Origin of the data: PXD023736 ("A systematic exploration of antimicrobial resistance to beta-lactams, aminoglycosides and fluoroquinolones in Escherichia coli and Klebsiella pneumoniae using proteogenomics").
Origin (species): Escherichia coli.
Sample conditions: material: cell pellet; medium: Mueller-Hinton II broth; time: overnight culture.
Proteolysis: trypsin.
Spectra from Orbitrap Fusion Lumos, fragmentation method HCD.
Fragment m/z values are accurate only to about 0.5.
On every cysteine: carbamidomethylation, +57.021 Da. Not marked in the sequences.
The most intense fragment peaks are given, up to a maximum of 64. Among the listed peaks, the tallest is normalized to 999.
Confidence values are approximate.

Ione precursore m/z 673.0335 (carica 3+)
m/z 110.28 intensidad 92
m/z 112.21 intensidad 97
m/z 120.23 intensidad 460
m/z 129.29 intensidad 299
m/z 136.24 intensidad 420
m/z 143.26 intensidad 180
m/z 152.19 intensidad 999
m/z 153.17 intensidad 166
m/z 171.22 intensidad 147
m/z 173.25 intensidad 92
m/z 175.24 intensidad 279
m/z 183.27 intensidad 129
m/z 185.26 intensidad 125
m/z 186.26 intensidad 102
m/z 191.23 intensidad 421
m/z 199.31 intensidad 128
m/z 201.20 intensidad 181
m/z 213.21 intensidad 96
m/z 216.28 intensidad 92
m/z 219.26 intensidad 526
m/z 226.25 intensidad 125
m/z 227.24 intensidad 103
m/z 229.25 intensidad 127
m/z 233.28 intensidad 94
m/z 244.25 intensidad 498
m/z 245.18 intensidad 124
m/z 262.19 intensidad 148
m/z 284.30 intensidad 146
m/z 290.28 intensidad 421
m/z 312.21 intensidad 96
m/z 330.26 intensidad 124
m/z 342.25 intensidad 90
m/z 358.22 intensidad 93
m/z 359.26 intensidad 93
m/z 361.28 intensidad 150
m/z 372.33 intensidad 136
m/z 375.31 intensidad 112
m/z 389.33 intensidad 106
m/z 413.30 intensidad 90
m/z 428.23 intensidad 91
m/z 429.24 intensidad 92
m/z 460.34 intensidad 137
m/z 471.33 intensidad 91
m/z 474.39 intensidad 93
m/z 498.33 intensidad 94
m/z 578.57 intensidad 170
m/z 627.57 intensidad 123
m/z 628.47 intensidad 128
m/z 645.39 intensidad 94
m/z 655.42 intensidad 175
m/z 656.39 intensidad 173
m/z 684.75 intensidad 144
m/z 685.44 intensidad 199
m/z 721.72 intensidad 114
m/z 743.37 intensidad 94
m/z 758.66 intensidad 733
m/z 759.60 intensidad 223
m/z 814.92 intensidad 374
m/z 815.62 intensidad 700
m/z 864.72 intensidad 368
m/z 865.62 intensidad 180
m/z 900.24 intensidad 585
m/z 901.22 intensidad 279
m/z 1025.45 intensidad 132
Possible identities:
* AFAVLFNVLGIEAPDRER, probability 0.99
PTMs: none
Cleavages seen: 8 of 17
From protein: Aminoglycoside 3'-phosphotransferase (strA, F2WK60)
Precursor neutral mass: 2016.079 Da
Residues whose order the peaks leave open: A1-F2, F6-V8, L9-E12, A13-D15, R16-E17
Fragment annotation: 175.24 y1, 460.34 y3, 743.37 y6, 578.57 y10++, 758.66 y13++, 814.92 y14++, 864.72 y15++, 900.24 y16++, 219.26 b2, 290.28 b3, 389.33 b4, 655.42 y5-NH3, 201.20 b2-H2O, 191.23 a2, 262.19 a3, 120.23 imm(F)